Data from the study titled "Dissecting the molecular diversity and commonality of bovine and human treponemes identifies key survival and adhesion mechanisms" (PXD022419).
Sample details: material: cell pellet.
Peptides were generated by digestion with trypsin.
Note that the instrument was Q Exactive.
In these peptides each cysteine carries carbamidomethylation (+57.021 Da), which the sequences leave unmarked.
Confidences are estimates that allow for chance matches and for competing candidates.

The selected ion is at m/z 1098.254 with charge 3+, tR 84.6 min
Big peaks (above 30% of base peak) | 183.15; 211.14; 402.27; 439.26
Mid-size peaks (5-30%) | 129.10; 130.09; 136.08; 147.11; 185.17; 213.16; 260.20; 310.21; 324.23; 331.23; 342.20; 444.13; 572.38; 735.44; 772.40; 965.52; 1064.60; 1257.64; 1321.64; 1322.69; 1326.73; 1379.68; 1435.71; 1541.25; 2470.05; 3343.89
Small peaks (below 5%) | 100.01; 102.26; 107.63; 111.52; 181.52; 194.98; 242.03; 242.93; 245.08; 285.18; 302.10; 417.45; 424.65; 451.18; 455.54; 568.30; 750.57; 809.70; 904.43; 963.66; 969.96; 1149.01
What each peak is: y1 +K = 147.11, y2 +L = 260.20, y3 +A = 331.23, y4 +A = 402.27, y6 +GI = 572.38, y7 +Y = 735.44, y9 +TE = 965.52, y10 +V = 1064.60, y12 +YV = 1326.73, y27++ = 1435.71, b2 +IV = 213.16, b3 +P = 310.21, y1-H2O = 129.10, y1-NH3 = 130.09, a2 = 185.17, DEG internal = 302.10, PLL internal = 324.23, LLD internal = 342.20, PLLD internal = 439.26, TEYG internal = 451.18, Imm-Y = 136.08
Assignment: IVPLLDEGAAVTTSRNDVDYVVTEYGIAALK
P(correct): 90%
Molecular formula: C147H238N36O49; Bond coverage: 12 of 30; Protein: 4-hydroxybutyrate CoA-transferase (HMPREF9195_01873, A0AA87NTL5); Residues whose order the peaks leave open: I1-V2, L5-D19, Y20-V21, T23-E24, G26-I27